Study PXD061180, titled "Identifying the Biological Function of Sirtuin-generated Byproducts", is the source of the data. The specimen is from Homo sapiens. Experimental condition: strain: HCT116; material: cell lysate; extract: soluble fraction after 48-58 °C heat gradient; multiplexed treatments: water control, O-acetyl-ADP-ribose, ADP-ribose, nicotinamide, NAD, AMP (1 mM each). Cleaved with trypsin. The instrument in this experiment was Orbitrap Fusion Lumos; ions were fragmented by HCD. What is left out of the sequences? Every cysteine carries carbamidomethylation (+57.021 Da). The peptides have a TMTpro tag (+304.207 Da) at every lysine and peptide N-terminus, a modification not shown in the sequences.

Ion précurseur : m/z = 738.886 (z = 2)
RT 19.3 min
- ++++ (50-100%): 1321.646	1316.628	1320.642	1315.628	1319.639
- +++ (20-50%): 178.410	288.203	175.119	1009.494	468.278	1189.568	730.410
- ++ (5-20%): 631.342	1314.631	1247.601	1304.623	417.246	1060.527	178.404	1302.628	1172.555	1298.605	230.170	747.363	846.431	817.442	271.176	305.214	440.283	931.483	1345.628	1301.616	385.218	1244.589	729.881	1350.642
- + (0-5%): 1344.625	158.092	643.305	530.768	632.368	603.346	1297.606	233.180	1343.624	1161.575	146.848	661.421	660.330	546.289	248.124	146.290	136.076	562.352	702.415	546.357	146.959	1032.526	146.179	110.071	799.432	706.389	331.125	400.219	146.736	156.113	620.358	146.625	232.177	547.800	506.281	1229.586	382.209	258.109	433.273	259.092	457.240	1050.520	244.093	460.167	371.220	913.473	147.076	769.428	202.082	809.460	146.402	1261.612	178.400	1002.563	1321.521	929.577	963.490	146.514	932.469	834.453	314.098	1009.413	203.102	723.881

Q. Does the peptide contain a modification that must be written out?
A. No, none to report.

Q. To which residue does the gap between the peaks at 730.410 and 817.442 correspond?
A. It works out to 87.032, which fits serine (S) (residue mass 87.032).

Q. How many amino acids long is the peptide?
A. The peptide has 9 residues.

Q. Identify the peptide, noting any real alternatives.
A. YYVSNEELR
Confidence: very high

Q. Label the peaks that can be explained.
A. 136.076 Imm-Y | 158.092 y(1)-NH3 | 175.119 y(1) | 271.176 y(2)-NH3 | 288.203 y(2) | 305.214 intact tag | 331.125 SNE internal | 400.219 y(3)-NH3 | 417.246 y(3) | 440.283 a(1) | 460.167 SNEE internal | 468.278 b(1) | 546.289 y(4) | 603.346 a(2) | 631.342 b(2) | 643.305 y(5)-NH3 | 660.330 y(5) | 702.415 a(3) | 729.881 precursor-H2O++ | 730.410 b(3) | 747.363 y(6) | 799.432 b(4)-H2O | 817.442 b(4) | 846.431 y(7) | 913.473 b(5)-H2O | 931.483 b(5) | 1009.494 y(8) | 1032.526 a(6) | 1060.527 b(6) | 1161.575 a(7) | 1189.568 b(7)

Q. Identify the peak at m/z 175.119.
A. m/z 175.119 is due to y(1), that is, the last residue (R), charge 1+.